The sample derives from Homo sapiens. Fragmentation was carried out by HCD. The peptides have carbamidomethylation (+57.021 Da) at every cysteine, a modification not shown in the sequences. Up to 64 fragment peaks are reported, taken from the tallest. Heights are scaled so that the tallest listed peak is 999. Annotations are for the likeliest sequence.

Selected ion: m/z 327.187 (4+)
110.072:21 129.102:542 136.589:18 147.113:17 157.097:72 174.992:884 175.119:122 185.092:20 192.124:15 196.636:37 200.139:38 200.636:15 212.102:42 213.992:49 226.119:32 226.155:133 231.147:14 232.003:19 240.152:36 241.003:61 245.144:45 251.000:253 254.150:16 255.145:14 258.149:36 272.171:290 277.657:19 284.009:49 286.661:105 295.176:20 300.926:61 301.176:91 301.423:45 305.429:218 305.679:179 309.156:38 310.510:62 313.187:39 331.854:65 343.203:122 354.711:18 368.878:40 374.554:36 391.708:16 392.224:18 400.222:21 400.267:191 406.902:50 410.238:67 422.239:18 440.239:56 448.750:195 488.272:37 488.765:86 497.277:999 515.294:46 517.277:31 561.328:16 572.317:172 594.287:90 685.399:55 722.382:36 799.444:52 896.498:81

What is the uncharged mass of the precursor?
The calculation (m/z − 1.00728) × 4 returns 1304.719 Da.

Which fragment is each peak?
mz,ion
136.589,y2²⁺
157.097,b3²⁺
175.119,y1
185.092,b2
192.124,y3-NH3²⁺
200.636,y3²⁺
212.102,int(PN)
226.155,int(PK)
245.144,b5-H2O²⁺
254.150,b5²⁺
255.145,y2-NH3
258.149,y4²⁺
272.171,y2
277.657,y5-H2O²⁺
286.661,y5²⁺
295.176,b3-H2O
305.429,y11⁴⁺
305.679,y11⁴⁺ isotope
309.156,int(PPN)
313.187,b3
331.854,y9³⁺
343.203,y6²⁺
374.554,y10³⁺
391.708,y7-NH3²⁺
400.222,y7²⁺
400.267,y3
406.902,y11³⁺
410.238,b4
422.239,int(PPNL)
440.239,y8-NH3²⁺
448.750,y8²⁺
488.272,y9-H2O²⁺
488.765,y9-NH3²⁺
497.277,y9²⁺
515.294,y4
561.328,y10²⁺
572.317,y5
594.287,int(PPNLGD)
685.399,y6
799.444,y7
896.498,y8

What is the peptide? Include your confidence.
SPKPPNLGDKPR - 99%